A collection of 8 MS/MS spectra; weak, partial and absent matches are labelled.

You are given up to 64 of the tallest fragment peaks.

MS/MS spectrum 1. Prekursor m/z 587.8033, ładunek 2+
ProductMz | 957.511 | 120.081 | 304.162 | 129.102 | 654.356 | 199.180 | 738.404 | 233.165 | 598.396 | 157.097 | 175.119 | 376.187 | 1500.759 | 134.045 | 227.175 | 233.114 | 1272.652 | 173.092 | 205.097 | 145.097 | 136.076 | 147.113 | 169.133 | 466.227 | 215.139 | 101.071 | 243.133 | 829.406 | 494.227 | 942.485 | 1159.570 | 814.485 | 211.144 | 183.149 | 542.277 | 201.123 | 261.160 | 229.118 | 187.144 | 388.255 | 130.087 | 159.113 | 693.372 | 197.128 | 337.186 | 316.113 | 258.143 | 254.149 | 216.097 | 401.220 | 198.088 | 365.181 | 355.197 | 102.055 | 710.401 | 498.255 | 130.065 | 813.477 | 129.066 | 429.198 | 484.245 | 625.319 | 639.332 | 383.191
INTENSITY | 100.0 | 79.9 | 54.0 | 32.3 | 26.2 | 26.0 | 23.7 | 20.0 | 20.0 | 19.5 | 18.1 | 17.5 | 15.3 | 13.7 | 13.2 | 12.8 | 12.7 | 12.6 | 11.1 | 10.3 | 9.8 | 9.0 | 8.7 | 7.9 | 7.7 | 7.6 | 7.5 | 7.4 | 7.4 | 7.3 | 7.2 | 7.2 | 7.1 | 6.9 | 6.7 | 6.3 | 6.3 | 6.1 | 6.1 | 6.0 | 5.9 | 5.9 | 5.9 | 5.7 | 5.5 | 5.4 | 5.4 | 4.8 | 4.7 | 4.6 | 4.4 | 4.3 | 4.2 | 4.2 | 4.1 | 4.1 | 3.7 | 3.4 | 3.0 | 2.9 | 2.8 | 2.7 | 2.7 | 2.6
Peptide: IIEEGPVFGVD (moderate)
Peak annotations:
m/z 134.05: y1
m/z 233.11: y2
m/z 227.18: b2
m/z 542.28: b5
m/z 639.33: b6
m/z 738.40: b7
m/z 942.49: b9
m/z 199.18: a2
m/z 254.15: int. GPV
m/z 316.11: int. EEG
m/z 383.19: int. EGPV
m/z 401.22: int. GPVF
m/z 429.20: int. IEEG
m/z 102.06: imm. E
m/z 120.08: imm. F

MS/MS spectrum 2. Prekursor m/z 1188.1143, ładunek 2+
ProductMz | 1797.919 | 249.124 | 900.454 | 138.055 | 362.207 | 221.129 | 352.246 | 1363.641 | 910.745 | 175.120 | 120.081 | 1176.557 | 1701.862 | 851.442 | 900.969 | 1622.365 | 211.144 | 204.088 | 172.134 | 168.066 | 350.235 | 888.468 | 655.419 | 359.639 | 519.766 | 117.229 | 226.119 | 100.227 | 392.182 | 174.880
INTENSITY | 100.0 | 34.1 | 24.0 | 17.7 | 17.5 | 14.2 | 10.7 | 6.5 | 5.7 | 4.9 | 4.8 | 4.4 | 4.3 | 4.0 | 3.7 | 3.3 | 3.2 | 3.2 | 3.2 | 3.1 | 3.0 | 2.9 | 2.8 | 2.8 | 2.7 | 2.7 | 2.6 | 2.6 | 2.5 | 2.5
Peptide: TFLVDPPQLSVAQEIYSYFR picked at isotope +2 (moderate)
Peak annotations:
m/z 175.12: y1
m/z 1176.56: y9
m/z 1797.92: y15
m/z 249.12: b2
m/z 362.21: b3
m/z 221.13: a2
m/z 226.12: int. PQ
m/z 120.08: imm. F

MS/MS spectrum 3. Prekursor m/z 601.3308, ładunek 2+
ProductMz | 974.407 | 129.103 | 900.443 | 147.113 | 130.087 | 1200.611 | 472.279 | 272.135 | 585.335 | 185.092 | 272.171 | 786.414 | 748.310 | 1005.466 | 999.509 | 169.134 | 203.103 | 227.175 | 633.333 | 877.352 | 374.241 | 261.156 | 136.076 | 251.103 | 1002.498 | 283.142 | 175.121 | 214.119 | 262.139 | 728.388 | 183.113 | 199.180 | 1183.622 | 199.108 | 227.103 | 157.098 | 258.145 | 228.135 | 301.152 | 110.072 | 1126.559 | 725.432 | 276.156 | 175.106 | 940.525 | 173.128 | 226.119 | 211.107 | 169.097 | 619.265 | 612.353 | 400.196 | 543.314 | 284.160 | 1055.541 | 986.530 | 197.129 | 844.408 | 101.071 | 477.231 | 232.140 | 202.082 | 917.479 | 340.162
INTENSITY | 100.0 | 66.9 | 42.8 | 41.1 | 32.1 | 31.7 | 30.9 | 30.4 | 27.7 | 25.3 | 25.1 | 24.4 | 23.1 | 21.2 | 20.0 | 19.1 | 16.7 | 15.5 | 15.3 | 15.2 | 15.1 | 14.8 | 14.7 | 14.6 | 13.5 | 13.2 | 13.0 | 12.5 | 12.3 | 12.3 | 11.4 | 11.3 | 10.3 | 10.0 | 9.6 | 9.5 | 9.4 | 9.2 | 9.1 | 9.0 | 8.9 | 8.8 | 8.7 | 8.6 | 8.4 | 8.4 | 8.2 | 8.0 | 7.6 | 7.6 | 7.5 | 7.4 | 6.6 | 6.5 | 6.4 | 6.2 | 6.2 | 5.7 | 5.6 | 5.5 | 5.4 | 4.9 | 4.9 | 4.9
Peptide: RN(+0.98)QIVITNDK (strong)
Modifications: deamidation on N2; Mass error: +0.7 ppm; Cleavages seen: 6 of 9
Peak annotations:
m/z 147.11: y1
m/z 262.14: y2
m/z 477.23: y4
m/z 272.14: b2
m/z 400.20: b3
m/z 612.35: b5
m/z 725.43: b6
m/z 940.53: b8
m/z 1055.54: b9
m/z 129.10: y1-H2O
m/z 130.09: y1-NH3
m/z 101.07: imm. Q

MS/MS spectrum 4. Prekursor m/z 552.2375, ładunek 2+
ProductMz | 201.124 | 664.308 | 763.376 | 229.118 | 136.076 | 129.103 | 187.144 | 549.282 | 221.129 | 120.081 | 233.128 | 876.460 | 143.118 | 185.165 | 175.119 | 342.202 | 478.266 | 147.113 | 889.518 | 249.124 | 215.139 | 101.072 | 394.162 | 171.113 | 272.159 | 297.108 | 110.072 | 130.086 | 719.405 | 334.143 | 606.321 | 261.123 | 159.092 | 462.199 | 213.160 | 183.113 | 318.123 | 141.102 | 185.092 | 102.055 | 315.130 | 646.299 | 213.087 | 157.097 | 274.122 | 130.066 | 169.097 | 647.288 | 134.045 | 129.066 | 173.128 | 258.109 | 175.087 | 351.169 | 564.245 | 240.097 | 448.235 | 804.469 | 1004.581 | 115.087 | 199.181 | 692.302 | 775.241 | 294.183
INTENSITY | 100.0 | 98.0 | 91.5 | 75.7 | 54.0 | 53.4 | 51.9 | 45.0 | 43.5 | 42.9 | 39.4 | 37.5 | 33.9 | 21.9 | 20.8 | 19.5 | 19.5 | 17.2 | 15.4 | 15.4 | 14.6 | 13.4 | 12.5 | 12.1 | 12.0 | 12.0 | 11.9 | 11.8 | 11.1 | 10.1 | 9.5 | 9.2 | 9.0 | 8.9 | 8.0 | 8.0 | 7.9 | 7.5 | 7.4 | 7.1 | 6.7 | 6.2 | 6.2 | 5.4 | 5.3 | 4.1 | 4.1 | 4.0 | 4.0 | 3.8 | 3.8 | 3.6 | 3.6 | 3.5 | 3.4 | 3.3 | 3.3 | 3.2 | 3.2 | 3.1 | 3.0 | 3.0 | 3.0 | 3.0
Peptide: TFFGEQPYD (weak)
Peak annotations:
m/z 134.05: y1
m/z 297.11: y2
m/z 394.16: y3
m/z 249.12: b2
m/z 564.25: b5-H2O
m/z 692.30: b6-H2O
m/z 221.13: a2
m/z 101.07: imm. Q
m/z 102.06: imm. E
m/z 120.08: imm. F
m/z 136.08: imm. Y

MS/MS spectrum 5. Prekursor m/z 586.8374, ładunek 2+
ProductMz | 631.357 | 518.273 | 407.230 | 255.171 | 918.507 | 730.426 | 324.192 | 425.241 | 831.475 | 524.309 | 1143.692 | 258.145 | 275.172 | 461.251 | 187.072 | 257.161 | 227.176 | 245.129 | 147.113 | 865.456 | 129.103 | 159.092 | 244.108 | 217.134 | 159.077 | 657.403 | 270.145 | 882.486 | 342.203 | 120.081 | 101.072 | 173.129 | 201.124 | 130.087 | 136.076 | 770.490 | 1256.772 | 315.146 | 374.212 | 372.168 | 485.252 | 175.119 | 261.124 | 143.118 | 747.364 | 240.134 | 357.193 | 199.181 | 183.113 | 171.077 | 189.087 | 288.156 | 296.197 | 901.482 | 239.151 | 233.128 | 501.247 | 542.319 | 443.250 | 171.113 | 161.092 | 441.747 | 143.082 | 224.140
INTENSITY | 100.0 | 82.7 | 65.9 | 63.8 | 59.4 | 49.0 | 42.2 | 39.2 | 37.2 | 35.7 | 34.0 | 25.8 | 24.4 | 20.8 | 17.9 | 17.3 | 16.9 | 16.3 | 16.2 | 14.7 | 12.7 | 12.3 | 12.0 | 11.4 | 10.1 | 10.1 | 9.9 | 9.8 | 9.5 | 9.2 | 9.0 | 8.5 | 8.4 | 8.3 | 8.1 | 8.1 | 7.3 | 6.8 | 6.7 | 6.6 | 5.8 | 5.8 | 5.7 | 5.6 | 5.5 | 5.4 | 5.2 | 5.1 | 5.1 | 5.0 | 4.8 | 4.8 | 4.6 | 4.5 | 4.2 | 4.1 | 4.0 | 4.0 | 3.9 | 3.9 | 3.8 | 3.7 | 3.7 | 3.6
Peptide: (+27.99)-IISTVIGWQK (strong)
Modifications: formylation on the N-terminus; Mass error: +0.1 ppm; Cleavages seen: 8 of 9
Peak annotations:
m/z 147.11: y1
m/z 275.17: y2
m/z 461.25: y3
m/z 518.27: y4
m/z 631.36: y5
m/z 730.43: y6
m/z 831.48: y7
m/z 918.51: y8
m/z 255.17: b2
m/z 342.20: b3
m/z 443.25: b4
m/z 542.32: b5
m/z 129.10: y1-H2O
m/z 130.09: y1-NH3
m/z 257.16: y2-H2O
m/z 258.15: y2-NH3
m/z 501.25: y4-NH3
m/z 901.48: y8-NH3
m/z 324.19: b3-H2O
m/z 425.24: b4-H2O
m/z 524.31: b5-H2O
m/z 227.18: a2
m/z 143.12: int. IG-CO
m/z 161.09: int. ST-CO
m/z 171.08: int. ST-H2O
m/z 171.11: int. IG
m/z 173.13: int. IS-CO
m/z 183.11: int. IS-H2O
m/z 189.09: int. ST
m/z 201.12: int. IS
m/z 244.11: int. GW
m/z 270.15: int. STV-H2O
m/z 288.16: int. STV
m/z 315.15: int. WQ
m/z 357.19: int. IGW
m/z 372.17: int. GWQ
m/z 485.25: int. IGWQ
m/z 101.07: imm. Q
m/z 159.09: imm. W

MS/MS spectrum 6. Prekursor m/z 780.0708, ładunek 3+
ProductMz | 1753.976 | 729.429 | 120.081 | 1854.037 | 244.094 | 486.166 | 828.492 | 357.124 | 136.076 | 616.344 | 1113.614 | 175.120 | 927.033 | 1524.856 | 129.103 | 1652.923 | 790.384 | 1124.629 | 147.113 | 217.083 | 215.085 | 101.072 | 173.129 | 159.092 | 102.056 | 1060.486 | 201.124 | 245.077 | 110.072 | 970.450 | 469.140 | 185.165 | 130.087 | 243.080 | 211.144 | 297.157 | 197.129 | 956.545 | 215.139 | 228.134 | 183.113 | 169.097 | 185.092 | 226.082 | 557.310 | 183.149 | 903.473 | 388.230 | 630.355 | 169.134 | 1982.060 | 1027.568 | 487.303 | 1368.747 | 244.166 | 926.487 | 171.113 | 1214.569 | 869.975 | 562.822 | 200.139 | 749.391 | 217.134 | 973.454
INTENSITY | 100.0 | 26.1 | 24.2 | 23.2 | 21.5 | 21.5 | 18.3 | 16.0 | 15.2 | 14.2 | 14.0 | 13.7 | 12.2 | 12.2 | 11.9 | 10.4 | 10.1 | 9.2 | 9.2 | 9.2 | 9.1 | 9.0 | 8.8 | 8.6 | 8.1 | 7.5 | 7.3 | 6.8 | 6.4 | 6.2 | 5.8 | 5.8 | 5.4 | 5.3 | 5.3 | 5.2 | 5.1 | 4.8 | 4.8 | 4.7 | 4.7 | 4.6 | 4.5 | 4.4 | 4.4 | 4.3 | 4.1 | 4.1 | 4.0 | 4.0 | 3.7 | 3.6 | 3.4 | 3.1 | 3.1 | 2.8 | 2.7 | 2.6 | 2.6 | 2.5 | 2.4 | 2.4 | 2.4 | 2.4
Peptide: C(+39.99)VNEVTQRPFPAQVIEQALR (moderate)
Peak annotations:
m/z 175.12: y1
m/z 487.30: y4
m/z 616.34: y5
m/z 729.43: y6
m/z 828.49: y7
m/z 956.55: y8
m/z 1124.63: y10
m/z 562.82: y10^2+
m/z 1368.75: y12
m/z 1524.86: y13
m/z 1652.92: y14
m/z 1753.98: y15
m/z 927.03: y16^2+
m/z 1982.06: y17
m/z 243.08: b2
m/z 357.12: b3
m/z 486.17: b4
m/z 970.45: b8
m/z 1214.57: b10
m/z 469.14: b4-NH3
m/z 215.09: a2
m/z 169.10: int. PA
m/z 173.13: int. VT-CO
m/z 183.11: int. VT-H2O
m/z 200.14: int. QV-CO
m/z 201.12: int. VT
m/z 226.08: int. NE-H2O
m/z 228.13: int. QV
m/z 244.09: int. NE
m/z 297.16: int. PAQ
m/z 101.07: imm. Q
m/z 102.06: imm. E
m/z 120.08: imm. F

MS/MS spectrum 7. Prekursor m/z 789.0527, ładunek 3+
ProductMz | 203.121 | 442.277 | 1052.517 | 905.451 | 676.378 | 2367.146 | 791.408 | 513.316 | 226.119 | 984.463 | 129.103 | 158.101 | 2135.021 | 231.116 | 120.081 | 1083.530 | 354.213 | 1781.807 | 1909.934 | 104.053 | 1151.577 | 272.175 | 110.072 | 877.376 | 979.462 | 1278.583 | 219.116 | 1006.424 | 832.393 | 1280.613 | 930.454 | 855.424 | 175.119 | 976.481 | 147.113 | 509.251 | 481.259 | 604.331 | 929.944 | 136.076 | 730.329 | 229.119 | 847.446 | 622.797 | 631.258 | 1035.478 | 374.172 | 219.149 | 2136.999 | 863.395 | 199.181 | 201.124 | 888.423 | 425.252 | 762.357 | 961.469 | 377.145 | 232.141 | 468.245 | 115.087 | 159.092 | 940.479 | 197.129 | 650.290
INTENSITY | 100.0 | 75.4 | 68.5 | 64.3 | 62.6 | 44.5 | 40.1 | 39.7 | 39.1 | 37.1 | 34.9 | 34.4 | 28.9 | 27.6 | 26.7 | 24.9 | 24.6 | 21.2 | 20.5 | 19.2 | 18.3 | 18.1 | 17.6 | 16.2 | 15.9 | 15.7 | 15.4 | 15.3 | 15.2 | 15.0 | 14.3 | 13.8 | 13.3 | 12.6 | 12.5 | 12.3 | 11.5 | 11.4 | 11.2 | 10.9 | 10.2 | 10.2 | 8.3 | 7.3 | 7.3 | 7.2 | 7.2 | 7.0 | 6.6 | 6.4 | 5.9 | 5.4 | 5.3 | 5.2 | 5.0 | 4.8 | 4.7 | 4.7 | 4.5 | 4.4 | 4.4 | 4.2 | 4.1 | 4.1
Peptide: MVPQKPMC(+71.04)VEVFNDYAPLGR (weak)
Peak annotations:
m/z 175.12: y1
m/z 232.14: y2
m/z 442.28: y4
m/z 513.32: y5
m/z 676.38: y6
m/z 791.41: y7
m/z 905.45: y8
m/z 1052.52: y9
m/z 1151.58: y10
m/z 1909.93: y16
m/z 231.12: b2
m/z 425.25: y4-NH3
m/z 888.42: y8-NH3
m/z 203.12: a2
m/z 197.13: int. VP
m/z 201.12: int. VE-CO
m/z 226.12: int. PQ
m/z 229.12: int. VE
m/z 354.21: int. PQK
m/z 377.15: int. FND
m/z 631.26: int. PMC(+71.04)VE
m/z 730.33: int. PMC(+71.04)VEV
m/z 104.05: imm. M
m/z 120.08: imm. F
m/z 136.08: imm. Y

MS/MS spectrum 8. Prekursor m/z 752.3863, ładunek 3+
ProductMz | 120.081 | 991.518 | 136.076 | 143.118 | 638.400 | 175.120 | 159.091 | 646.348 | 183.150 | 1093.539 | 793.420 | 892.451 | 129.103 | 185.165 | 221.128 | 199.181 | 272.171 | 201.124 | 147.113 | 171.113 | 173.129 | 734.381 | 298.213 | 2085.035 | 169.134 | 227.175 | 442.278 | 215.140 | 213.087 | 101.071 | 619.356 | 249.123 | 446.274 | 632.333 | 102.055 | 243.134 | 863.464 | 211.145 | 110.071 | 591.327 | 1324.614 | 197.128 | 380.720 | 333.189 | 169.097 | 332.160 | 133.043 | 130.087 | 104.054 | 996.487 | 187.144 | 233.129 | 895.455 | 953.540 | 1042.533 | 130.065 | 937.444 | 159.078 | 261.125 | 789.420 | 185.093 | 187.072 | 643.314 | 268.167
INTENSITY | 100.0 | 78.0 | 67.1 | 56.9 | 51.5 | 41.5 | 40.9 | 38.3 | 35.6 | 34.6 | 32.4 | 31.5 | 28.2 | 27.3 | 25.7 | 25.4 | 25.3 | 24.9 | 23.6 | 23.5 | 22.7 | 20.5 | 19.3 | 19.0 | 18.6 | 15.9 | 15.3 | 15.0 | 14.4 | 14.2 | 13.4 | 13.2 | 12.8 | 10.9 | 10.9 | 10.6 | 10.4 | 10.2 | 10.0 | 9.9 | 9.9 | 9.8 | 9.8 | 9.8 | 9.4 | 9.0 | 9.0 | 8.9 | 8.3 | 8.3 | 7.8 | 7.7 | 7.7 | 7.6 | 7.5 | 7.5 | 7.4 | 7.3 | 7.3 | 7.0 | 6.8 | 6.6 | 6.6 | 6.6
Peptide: GIPLGELHLMSDPTFAELASR picked at isotope +1 (strong)
Modifications: none; Cleavages seen: 10 of 20
Peak annotations:
m/z 175.12: y1
m/z 333.19: y3
m/z 446.27: y4
m/z 646.35: y6
m/z 793.42: y7
m/z 991.52: y9
m/z 1324.61: y12
m/z 937.44: y17^2+
m/z 1042.53: y19^2+
m/z 171.11: b2
m/z 268.17: b3
m/z 632.33: b12^2+
m/z 143.12: a2
m/z 102.06: imm. E
m/z 104.05: imm. M
m/z 110.07: imm. H
m/z 120.08: imm. F

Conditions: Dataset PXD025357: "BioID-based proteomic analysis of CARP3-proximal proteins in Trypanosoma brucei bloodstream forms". Sample source (organism): Trypanosoma brucei. The digestion used trypsin. MS instrument: Q Exactive. Peaks come from MaxQuant's processed lists, in which most multiply charged fragments are given as 1+.